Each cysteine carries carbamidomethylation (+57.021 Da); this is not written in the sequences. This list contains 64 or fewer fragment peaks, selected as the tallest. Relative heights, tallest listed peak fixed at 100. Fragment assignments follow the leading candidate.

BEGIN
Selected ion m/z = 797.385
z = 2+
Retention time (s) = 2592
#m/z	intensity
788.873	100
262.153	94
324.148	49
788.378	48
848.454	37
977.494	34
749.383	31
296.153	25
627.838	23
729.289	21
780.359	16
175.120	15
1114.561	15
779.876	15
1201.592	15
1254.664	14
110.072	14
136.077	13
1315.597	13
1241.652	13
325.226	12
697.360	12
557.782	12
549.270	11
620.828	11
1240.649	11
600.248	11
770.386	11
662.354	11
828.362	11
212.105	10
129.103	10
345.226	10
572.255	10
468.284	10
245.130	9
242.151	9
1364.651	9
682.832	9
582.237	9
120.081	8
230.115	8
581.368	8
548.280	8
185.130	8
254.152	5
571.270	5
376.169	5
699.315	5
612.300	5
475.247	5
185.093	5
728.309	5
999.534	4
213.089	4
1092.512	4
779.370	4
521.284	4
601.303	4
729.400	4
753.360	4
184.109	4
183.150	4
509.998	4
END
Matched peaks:
- Imm-H, 110.07
- Imm-Y, 136.08
- y1, 175.12
- b2-H2O, 212.11
- b2-NH3, 213.09
- b2, 230.12
- y2-NH3, 245.13
- y2, 262.15
- y5, 549.27
- y10²⁺, 557.78
- b5-NH3, 600.25
- y11²⁺, 601.30
- y6, 662.35
- y12²⁺, 682.83
- b6-H2O, 728.31
- b6-NH3, 729.29
- y7, 749.38
- prec-H2O²⁺, 788.38
- prec-NH3²⁺, 788.87
- b7-NH3, 828.36
- y8, 848.45
- y9, 977.49
- y10, 1114.56
- y11, 1201.59
- b12-NH3, 1315.60
- y12, 1364.65
What it could be:
* QTYSHEVSLTADSR - 99%
Modified residues: none | Formula: C66H104N20O26 | Calculated mass: 1592.7431 Da | Intensity explained: 60% | Neutral mass: 1592.755 Da | Order not fixed by the main ion series: Q1-T2, T10-D12

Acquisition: The analysed material came from Homo sapiens. The method of fragmentation was HCD.